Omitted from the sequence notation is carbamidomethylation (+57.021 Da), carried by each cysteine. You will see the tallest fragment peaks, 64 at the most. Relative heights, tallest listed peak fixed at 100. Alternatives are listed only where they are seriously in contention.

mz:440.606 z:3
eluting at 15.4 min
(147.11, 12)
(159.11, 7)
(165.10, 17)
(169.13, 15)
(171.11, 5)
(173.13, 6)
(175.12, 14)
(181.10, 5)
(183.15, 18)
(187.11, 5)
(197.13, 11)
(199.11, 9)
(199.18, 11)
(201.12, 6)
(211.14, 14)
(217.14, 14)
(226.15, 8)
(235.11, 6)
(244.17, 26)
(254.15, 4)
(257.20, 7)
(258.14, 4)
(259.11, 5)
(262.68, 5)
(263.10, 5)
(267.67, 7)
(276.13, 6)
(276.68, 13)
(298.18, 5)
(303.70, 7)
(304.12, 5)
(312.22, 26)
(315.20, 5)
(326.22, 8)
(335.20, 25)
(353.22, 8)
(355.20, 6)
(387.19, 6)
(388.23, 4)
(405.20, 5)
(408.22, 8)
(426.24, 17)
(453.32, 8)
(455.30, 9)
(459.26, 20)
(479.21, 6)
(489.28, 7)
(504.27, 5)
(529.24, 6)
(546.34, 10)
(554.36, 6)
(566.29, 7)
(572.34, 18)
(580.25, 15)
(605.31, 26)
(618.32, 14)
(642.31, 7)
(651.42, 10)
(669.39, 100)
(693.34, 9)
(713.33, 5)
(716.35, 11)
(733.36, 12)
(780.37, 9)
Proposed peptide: KKPTPVPLSQPK
Posterior probability: 99%
Mods: none | Molecular formula: C61H106N16O16 | Theoretical neutral mass: 1318.7973 Da | Intensity explained: 40% | Bonds covered: 8 of 11 | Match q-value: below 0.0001 | Protein match: Translocation protein SEC63 homolog (SEC63, A0AAA9TG38) | Residues the ladder does not order: P3-T4, S9-Q10
Explained peaks: 147.11 y1, 226.15 y2-H2O, 244.17 y2, 257.20 b2, 267.67 b5-H2O++, 276.68 b5++, 298.18 int. TPV, 326.22 b6++, 335.20 y6++, 355.20 y3-NH3, 426.24 int. PLSQ, 455.30 b4, 459.26 y4, 572.34 y5, 651.42 b6, 669.39 y6

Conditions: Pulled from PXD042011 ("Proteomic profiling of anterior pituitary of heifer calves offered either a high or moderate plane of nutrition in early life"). The origin of the sample is Bos taurus. Recorded for this sample: material: anterior pituitary; treatment: high plane of nutrition; time: 21 weeks of age. Enzyme used for proteolysis: trypsin. The peptide ions were fragmented by HCD; the mass spectrometer was Q Exactive HF.